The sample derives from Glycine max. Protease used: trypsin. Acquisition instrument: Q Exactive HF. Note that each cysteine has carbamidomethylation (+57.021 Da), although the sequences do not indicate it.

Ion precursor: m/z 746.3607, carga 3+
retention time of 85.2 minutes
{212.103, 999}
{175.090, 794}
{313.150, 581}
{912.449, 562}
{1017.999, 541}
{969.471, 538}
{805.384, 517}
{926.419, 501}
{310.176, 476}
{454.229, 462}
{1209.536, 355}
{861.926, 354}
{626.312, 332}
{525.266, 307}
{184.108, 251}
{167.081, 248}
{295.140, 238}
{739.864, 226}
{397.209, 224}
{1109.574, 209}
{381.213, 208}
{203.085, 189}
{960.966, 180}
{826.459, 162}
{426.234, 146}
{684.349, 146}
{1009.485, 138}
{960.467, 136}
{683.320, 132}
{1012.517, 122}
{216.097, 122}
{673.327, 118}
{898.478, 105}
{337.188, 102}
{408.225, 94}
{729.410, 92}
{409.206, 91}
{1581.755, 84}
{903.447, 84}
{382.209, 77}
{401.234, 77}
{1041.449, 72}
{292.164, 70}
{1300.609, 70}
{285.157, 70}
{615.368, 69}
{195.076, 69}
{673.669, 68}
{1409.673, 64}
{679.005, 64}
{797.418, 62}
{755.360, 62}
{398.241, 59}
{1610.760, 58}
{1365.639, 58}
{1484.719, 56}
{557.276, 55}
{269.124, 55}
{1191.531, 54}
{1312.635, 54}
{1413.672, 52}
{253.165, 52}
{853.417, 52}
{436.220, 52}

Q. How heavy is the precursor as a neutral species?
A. Multiplying (m/z − 1.00728) by 3 gives a neutral mass of 2236.060 Da.

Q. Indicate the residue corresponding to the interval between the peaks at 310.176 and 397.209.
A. The gap equals 87.033 and corresponds to serine (S), which has a residue mass of 87.032.

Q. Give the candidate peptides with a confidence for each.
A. AMPNTLMLRPADGNETAGSYK [high]

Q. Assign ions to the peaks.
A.
a_2 175.090
PN-CO internal 184.108
b_2 203.085
PN internal 212.103
NT internal 216.097
y_2-H2O 292.164
PNT-H2O internal 295.140
y_2 310.176
PNT internal 313.150
y_3 397.209
MLR internal 401.234
PNTL internal 426.234
y_4-H2O 436.220
y_4 454.229
y_5 525.266
PNTLM internal 557.276
y_6 626.312
y_19 3+ 679.005
y_13 2+ 683.320
y_14 2+ 739.864
y_7 755.360
y_15 2+ 805.384
y_16-NH3 2+ 853.417
y_16 2+ 861.926
y_17-H2O 2+ 903.447
y_17 2+ 912.449
y_9 926.419
y_18-H2O 2+ 960.467
y_18-NH3 2+ 960.966
y_18 2+ 969.471
y_19-NH3 2+ 1009.485
y_19 2+ 1017.999
y_10 1041.449
y_12-H2O 1191.531
y_12 1209.536
y_13 1365.639